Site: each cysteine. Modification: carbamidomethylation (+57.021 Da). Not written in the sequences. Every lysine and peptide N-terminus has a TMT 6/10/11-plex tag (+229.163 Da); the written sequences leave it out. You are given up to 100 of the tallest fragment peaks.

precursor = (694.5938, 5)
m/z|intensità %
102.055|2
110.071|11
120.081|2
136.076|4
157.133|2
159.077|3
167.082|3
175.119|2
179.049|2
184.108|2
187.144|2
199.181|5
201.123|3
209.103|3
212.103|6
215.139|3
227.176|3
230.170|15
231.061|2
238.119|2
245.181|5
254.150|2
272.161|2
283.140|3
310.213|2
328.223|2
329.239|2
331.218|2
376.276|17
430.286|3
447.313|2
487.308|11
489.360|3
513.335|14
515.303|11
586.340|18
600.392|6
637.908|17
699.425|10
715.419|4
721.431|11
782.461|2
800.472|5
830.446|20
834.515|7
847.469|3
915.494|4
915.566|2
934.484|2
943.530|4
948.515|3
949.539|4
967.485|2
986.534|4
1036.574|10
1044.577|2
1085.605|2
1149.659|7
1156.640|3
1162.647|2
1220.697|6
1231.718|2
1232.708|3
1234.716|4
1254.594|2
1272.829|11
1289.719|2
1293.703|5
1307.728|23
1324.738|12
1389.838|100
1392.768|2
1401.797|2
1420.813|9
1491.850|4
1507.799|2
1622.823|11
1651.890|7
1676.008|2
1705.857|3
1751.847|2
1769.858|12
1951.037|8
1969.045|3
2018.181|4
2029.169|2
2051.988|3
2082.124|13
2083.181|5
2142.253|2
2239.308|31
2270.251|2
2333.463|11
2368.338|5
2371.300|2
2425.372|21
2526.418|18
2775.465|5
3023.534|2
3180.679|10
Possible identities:
- TVGIDDLTGEPLIQREDDKPETVIK (99%)
Modifications: only the fixed ones | Molecular formula: C144[13C]12H261N34[15N]3O50 | Mass error: -0.2 ppm | Bonds covered: 16 of 24 | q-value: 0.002 | Source protein: GTP:AMP phosphotransferase AK3, mitochondrial (AK3, Q9UIJ7) | Location: 147-171 | Taxon: Homo sapiens | Measured neutral mass: 3467.933 Da
Identified fragments: 102.055 (Imm-E); 230.170 (intact tag); 245.181 (y2²⁺); 254.150 (int(LTG-H2O)); 272.161 (int(LTG)); 331.218 (b1); 376.276 (y1); 430.286 (b2); 487.308 (b3); 489.360 (y2); 600.392 (b4); 715.419 (b5); 830.446 (b6); 915.566 (y6); 943.530 (b7); 949.539 (y12-H2O²⁺); 1044.577 (b8); 1272.829 (y7); 2029.169 (y13); 2142.253 (y14); 2239.308 (y15); 2368.338 (y16); 2425.372 (y17); 2526.418 (y18)

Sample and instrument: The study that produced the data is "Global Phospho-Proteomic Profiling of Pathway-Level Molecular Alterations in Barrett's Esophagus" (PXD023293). Sample: Homo sapiens. Digestion enzyme: trypsin. Run on Q Exactive HF-X. Multiply charged fragments may be listed at their singly charged m/z, since the data were charge-deconvoluted.